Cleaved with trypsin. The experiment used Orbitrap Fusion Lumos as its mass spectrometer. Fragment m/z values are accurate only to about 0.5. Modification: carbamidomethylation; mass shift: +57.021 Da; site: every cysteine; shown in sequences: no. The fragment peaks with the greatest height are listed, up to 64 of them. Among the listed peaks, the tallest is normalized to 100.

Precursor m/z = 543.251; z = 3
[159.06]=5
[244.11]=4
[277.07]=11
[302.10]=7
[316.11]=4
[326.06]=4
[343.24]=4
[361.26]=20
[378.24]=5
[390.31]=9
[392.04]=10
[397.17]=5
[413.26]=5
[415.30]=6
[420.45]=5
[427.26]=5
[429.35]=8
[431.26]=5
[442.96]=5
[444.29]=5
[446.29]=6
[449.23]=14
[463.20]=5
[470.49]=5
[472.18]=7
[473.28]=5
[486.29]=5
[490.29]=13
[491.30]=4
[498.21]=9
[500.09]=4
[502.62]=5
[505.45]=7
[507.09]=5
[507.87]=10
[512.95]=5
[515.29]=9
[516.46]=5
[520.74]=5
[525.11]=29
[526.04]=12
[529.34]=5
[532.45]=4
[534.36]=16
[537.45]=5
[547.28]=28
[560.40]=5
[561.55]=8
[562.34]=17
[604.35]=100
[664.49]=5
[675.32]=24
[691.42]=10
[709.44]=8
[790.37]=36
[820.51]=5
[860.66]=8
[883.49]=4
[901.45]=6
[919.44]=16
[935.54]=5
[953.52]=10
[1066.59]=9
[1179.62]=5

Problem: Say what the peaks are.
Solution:
mz,ion
361.26,y2+ +WR
490.29,y3+ +E
547.28,y4+ +G
604.35,y5+ +G
675.32,y6+ +A
790.37,y7+ +D
919.44,y8+ +E
1066.59,y9+ +F
1179.62,y10+ +L
449.23,b4+
562.34,b5+ +L
709.44,b6+ +F
953.52,b8+ +ED
512.95,b9++ +A
343.24,y2-H2O+
472.18,y3-H2O+
529.34,y4-H2O+
901.45,y8-H2O+
431.26,b4-H2O+
691.42,b6-H2O+
820.51,b7-H2O+
935.54,b8-H2O+
159.06,imm W
491.30,y3+ 13C

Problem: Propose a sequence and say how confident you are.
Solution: ATFELFEDAGGEWR - 99%